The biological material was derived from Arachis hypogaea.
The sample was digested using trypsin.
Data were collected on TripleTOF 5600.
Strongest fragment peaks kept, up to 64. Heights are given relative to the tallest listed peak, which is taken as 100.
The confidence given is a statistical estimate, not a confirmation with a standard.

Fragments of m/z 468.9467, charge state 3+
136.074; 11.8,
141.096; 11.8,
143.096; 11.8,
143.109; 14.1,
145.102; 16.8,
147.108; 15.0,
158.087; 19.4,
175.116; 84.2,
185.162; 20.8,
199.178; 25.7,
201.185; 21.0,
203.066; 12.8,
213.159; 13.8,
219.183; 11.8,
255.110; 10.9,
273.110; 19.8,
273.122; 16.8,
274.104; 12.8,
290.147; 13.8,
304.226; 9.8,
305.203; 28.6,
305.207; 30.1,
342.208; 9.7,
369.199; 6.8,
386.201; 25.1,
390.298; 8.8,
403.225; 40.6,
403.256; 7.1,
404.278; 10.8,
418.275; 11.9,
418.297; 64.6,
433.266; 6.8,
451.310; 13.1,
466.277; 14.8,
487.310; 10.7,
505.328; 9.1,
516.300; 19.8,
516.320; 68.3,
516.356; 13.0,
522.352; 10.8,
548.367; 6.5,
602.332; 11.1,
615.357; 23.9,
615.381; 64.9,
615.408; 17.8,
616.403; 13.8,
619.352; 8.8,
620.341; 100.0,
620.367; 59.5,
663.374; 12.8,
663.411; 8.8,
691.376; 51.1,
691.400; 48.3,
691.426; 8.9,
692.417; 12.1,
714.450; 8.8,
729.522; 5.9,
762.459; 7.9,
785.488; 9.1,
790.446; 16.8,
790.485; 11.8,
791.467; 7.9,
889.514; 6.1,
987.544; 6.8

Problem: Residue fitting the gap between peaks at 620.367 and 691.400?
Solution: The gap is 71.033, which matches alanine (A), residue mass 71.037.

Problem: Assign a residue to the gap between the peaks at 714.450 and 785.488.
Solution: With a residue mass of 71.037, alanine (A) matches the gap of 71.038.

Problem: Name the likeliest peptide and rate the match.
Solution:
1. [+304.2054]-ISDAVVLIDR | high

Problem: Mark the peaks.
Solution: 175.116 y1 | 516.320 y4 | 615.381 y5 | 418.297 b1 | 620.367 b3 | 691.400 b4 | 403.225 y3 | 386.201 y3-NH3 | 273.122 y2-NH3 | 790.446 b5 | 290.147 y2 | 213.159 int. VL | 203.066 int. SD | 274.104 int. SDA | 487.310 b2-H2O | 505.328 b2 | 785.488 y7 | 714.450 y6 | 390.298 a1 | 987.544 y9 | 889.514 b6